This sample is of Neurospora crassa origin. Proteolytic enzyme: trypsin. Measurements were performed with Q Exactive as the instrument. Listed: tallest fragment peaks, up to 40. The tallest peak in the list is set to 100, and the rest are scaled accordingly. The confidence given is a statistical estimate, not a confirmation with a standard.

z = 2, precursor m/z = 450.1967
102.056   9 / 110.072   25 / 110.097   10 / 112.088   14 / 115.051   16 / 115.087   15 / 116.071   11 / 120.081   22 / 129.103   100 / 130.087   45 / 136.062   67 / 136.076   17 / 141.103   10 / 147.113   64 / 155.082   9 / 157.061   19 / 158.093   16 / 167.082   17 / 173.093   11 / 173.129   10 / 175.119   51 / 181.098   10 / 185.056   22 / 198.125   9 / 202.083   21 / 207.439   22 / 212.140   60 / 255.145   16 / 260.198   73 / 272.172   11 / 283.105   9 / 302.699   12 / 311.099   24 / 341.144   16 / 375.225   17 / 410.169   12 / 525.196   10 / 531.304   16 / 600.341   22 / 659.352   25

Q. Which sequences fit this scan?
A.
#1 SNS[Phospho]GVDLK	confident, 99%

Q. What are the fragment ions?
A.
y1	147.11
y2	260.20
y3	375.23
b2	202.08
y1-H2O	129.10
y1-NH3	130.09
y6-H3PO4	600.34
y6-NH3^2	341.14
b2-NH3	185.06

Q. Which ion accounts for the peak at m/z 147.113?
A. m/z 147.113 corresponds to y1, i.e. the last residue (K), charge 1+.